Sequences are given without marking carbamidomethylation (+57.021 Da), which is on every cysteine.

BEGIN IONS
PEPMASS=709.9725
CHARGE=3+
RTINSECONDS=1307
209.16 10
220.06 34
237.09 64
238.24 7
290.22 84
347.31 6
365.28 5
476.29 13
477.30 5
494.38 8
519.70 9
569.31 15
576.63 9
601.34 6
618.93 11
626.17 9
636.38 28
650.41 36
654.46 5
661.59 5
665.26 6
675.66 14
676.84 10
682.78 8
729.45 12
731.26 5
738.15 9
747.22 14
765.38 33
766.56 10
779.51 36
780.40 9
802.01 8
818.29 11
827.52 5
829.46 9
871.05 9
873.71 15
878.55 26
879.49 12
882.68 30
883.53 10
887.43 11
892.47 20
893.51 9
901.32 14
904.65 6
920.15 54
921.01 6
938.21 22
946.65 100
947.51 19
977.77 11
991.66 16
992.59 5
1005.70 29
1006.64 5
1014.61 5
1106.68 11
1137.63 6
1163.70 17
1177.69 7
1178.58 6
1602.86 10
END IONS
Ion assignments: -
Assignment: not identified
Neutral mass: 2126.896 Da

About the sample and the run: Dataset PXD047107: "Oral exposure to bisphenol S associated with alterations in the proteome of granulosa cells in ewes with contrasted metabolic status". Sample organism: Ovis aries. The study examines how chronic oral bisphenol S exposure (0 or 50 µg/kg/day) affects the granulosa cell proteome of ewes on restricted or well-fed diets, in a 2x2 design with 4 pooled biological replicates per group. Conditions of this sample: strain: Ile-de-France; material: granulosa cells from preovulatory follicles; fraction: gel band 2. The digesting enzyme was trypsin. The spectra were recorded on LTQ Orbitrap Velos. The fragment scans are low resolution (about ±0.5 m/z).